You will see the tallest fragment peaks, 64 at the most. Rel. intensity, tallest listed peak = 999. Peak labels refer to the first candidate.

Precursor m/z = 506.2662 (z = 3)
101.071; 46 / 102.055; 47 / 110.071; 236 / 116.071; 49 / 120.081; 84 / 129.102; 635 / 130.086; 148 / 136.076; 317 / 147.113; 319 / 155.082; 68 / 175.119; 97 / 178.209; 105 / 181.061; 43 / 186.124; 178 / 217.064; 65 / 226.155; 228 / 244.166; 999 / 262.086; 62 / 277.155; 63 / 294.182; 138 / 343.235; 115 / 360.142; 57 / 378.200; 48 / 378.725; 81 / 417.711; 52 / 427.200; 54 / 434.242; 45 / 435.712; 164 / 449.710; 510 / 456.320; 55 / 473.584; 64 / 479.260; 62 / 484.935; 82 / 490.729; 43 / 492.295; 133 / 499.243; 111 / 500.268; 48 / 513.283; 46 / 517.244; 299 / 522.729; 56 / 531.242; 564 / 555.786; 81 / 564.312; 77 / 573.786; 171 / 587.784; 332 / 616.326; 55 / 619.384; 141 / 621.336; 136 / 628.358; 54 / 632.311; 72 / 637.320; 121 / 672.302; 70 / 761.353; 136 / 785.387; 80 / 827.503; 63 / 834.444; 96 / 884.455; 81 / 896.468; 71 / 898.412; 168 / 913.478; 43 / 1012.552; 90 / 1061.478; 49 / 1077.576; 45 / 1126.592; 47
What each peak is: 147.11 is y1, 244.17 is y2, 343.24 is y3, 456.32 is y4, 619.38 is y5, 378.73 is y6++, 564.31 is y9++, 628.36 is y10++, 262.09 is b2, 632.31 is b5, 761.35 is b6, 898.41 is b7, 449.71 is b7++, 1061.48 is b8, 531.24 is b8++, 587.78 is b9++, 637.32 is b10++, 129.10 is y1-H2O, 130.09 is y1-NH3, 226.16 is y2-H2O, 434.24 is y7-H2O++, 522.73 is b8-NH3++, 484.94 is precursor-CH4SO+++, 500.27 is precursor-H2O+++, 277.16 is internal YI, 513.28 is internal HYIV, 102.06 is imm(E), 110.07 is imm(H), 136.08 is imm(Y)
Peptide: M[Oxidation]NKLEEHYIVPK
Probability: 0.99
Elemental formula: C68H109N17O20S
Precursor mass error: +0.8 ppm
Backbone bonds with an ion: 9 of 11
Order not shown by the fragments: M1-N2, L4-E5

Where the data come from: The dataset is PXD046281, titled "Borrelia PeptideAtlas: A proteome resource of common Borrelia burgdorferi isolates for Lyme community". Source species: Borreliella burgdorferi. The sample: run type: fraction series; strain: B31-5A4; extract: total proteome, high pH reversed-phase fractionation; fraction: fraction 3.